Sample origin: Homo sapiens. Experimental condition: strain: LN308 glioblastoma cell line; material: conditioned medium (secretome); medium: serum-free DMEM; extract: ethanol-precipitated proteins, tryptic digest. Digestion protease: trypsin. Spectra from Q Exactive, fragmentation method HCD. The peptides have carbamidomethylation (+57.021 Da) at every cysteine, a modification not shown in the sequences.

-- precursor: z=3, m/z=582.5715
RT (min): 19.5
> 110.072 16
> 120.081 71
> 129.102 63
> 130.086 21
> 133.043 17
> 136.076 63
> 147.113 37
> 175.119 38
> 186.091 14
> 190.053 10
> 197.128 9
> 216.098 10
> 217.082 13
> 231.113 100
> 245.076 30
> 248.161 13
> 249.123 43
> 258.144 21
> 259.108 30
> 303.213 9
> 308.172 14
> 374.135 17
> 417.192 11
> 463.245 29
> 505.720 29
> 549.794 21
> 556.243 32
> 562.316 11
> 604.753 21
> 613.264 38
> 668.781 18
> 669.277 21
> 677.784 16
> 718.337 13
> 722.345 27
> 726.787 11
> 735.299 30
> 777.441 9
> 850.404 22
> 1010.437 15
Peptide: EFDENTCQCVCKR (confidence 99%)
Calculated monoisotopic mass: 1744.6967 Da; Intensity explained: 59%; From protein: Vascular endothelial growth factor C (VEGFC, P49767); Precursor neutral mass: 1744.693 Da; Order not fixed by the main ion series: E1-F2
Ion assignments: 175.12 (y1) | 303.21 (y2) | 463.25 (y3) | 562.32 (y4) | 722.35 (y5) | 850.40 (y6) | 1010.44 (y7) | 505.72 (y7++) | 556.24 (y8++) | 613.26 (y9++) | 677.78 (y10++) | 735.30 (y11++) | 417.19 (y6-NH3++) | 604.75 (y9-NH3++) | 668.78 (y10-H2O++) | 669.28 (y10-NH3++) | 726.79 (y11-NH3++) | 259.11 (b2-H2O) | 374.14 (b3-H2O) | 249.12 (a2) | 216.10 (int(NT)) | 217.08 (int(DE-CO)) | 245.08 (int(DE)) | 120.08 (F immonium) | 133.04 (C(cam) immonium)